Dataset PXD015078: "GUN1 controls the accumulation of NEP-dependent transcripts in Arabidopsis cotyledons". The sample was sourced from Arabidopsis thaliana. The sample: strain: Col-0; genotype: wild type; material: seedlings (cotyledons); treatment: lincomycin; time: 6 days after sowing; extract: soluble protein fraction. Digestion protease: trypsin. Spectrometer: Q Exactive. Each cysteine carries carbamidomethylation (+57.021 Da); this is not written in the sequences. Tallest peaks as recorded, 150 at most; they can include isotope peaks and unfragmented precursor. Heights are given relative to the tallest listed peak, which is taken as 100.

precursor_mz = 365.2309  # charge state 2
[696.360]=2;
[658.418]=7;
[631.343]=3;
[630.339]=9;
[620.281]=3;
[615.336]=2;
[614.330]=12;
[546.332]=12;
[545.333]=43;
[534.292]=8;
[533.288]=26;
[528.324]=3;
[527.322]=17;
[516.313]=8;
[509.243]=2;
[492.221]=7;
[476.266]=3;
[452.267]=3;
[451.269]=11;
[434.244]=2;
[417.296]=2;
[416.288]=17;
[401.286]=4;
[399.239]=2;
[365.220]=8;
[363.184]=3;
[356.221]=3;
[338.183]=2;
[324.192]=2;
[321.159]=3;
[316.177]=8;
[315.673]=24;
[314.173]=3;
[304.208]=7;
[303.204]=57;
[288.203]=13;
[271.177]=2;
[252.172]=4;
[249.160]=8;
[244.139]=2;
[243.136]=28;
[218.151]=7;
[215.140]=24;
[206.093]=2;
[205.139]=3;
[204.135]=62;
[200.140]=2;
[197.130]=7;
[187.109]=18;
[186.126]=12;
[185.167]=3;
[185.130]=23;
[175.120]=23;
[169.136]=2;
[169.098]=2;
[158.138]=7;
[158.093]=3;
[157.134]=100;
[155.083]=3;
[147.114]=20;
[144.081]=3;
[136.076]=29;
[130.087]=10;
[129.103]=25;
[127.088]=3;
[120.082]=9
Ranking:
1) ALEIVGK (confidence 99%)
Modifications: none
Molecular formula: C33H60N8O10
Precursor mass error: +5.5 ppm
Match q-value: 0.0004
Measured neutral mass: 728.447 Da
Fragment assignments:
  147.114 y1
  204.135 y2
  303.204 y3
  416.288 y4
  545.333 y5
  658.418 y6
  185.130 b2
  314.173 b3
  129.103 y1-H2O
  130.087 y1-NH3
  186.126 y2-H2O
  187.109 y2-NH3
  527.322 y5-H2O
  157.134 a2
  356.221 p-H2O 2+
  215.140 LE-CO internal
  243.136 LE internal
  158.138 a2 isotope
  205.139 y2 isotope
  244.139 LE internal isotope
  304.208 y3 isotope
  528.324 y5-H2O isotope
  546.332 y5 isotope